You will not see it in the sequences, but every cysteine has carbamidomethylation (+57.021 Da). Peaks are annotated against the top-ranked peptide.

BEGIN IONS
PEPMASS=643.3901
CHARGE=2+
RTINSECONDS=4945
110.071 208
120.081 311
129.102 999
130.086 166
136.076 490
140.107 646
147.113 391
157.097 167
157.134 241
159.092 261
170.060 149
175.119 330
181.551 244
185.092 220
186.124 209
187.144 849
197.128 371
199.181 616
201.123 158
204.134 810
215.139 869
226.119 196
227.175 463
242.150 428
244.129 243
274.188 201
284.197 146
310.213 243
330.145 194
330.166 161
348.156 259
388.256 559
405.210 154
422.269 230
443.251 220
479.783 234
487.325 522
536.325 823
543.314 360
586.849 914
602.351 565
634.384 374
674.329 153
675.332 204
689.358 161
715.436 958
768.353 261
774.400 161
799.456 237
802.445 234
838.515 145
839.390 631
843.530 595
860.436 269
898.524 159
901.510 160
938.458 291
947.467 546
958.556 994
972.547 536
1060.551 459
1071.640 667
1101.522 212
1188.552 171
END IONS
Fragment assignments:
mz,ion
129.102,y1-18
130.086,y1-17
147.113,y1
186.124,y2-18
187.144,a2
197.128,b2-18
204.134,y2
215.139,b2
242.150,int K[Propionyl]G
244.129,int DK
284.197,int VK[Propionyl]
310.213,b3-18
330.166,int TLD
388.256,y3
422.269,y7(2+)
443.251,b4
479.783,y8(2+)
487.325,y4
536.325,y9(2+)
586.849,y10(2+)
602.351,y5
634.384,parent-18(2+)
715.436,y6
799.456,b7
843.530,y7
898.524,b8
958.556,y8
1071.640,y9
Best candidate: LTLDKLDVK[Propionyl]GK (good, 90%)
Modifications: propionylation on K9 | Formula: C58H104N14O18 | Monoisotopic mass: 1284.7653 Da | Precursor mass error: +0.3 ppm | Species: Homo sapiens | Stretches of unproven order: none

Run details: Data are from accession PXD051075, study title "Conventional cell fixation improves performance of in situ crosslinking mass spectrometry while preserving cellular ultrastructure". The study's record names Escherichia coli and Homo sapiens. The sample was digested using trypsin. The instrument was Orbitrap Eclipse, and the fragmentation method was HCD.